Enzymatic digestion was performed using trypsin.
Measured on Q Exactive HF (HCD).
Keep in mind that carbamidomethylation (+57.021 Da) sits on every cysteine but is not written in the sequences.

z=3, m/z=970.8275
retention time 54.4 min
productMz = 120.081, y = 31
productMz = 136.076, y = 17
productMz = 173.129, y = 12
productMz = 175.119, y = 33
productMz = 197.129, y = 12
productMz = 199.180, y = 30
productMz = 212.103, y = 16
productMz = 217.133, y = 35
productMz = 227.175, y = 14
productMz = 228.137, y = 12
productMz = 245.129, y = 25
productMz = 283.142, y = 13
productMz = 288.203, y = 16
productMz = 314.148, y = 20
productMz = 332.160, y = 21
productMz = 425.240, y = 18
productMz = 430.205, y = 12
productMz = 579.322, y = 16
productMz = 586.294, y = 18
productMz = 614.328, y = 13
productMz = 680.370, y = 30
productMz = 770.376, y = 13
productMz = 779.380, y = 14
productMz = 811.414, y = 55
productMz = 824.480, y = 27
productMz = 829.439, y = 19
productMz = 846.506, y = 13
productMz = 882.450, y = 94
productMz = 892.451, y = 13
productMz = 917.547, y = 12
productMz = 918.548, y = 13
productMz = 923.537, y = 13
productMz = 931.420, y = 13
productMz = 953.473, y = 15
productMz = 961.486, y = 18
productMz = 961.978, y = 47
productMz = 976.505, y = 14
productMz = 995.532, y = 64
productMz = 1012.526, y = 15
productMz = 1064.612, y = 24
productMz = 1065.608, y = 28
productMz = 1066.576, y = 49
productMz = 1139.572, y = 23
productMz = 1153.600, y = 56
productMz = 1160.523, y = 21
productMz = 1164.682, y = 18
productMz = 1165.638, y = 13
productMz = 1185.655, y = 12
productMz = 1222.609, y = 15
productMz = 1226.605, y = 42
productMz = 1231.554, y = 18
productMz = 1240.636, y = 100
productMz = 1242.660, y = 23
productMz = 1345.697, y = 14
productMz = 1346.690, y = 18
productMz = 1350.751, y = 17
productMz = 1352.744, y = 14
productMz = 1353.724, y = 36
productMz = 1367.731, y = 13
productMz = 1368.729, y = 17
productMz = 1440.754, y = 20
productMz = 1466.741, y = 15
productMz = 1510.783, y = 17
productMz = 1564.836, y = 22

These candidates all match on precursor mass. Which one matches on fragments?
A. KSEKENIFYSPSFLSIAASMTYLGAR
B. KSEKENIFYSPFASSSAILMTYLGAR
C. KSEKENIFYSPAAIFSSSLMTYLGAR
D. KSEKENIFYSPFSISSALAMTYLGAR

Answer: D, KSEKENIFYSPFSISSALAMTYLGAR. Matched b and y ions per candidate: 12 for A, 9 for B, 8 for C and 16 for D.

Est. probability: 0.99
Matched peaks:
mz,ion
120.081,imm F
136.076,imm Y
175.119,y1
217.133,int. PF-CO
228.137,b4-H2O²⁺
245.129,int. PF
314.148,int. SPF-H2O
332.160,int. SPF
579.322,y5
680.370,y6
770.376,b13-H2O²⁺
779.380,b13²⁺
811.414,y7
829.439,b7
882.450,y8
976.505,b8
995.532,y9
1066.576,y10
1139.572,b9
1153.600,y11
1226.605,b10
1240.636,y12
1353.724,y13
1440.754,y14